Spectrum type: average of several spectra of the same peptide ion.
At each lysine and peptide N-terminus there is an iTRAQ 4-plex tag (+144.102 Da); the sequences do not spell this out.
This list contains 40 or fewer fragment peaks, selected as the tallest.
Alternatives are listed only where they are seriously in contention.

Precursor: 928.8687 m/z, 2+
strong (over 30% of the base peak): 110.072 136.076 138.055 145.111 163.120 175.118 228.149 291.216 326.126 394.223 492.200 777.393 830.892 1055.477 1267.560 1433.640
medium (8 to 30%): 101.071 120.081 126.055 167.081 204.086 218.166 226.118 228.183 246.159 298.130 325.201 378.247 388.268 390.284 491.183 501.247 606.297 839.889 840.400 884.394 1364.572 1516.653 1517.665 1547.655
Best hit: T[Phospho]PS[Phospho]PDYDLYYYR
Conf.: confident, 99%
Close rivals: none
Modified residues: phosphorylation on T1 and phosphorylation on S3
Matched intensity: 46%
Cleavages seen: 6 of 11
Species: Mus musculus
Order not shown by the fragments: P2-S3, P4-D5, Y6-D7, L8-Y9
Explained peaks:
175.12	y1+
501.25	y3+
777.39	y5+
1055.48	y7+
1267.56	y9+
326.13	b1+
1433.64	y11-H3PO4+
325.20	b2-H3PO4+
492.20	b3-H3PO4+
298.13	a1+
491.18	int. PDYD
136.08	imm Y
145.11	whole tag

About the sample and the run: Organism of origin: Mus musculus. Acquired with HCD fragmentation.